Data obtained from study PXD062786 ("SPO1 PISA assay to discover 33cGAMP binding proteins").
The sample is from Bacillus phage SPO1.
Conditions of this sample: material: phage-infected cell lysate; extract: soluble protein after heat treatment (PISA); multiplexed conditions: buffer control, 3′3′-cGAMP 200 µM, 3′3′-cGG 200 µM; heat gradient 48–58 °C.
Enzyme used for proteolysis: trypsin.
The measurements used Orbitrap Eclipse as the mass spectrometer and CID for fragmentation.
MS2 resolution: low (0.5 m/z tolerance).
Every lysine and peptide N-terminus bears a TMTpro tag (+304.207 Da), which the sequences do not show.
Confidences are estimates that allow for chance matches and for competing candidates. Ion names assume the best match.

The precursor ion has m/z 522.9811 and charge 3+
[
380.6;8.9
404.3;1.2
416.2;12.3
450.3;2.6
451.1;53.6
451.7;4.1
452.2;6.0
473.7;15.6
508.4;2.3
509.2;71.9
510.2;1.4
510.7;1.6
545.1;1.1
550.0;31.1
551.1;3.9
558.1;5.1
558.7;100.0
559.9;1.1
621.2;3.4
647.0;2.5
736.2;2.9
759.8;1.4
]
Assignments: 451.1 is y1 +K, 550.0 is y2 +V, 621.2 is y3 +A, 736.2 is y4 +D, 647.0 is b4, 380.6 is b5++ +L, 416.2 is b6++ +A, 473.7 is b7++ +D, 509.2 is b8++ +A, 558.7 is b9++ +V, 451.7 is y6-H2O++, 558.1 is b3-H2O, 551.1 is y2 isotope
Peptide: GVDALADAVK
Certainty: 99%
Modifications: only the fixed ones
Precursor mass error: -3.8 ppm
Matched intensity: 94%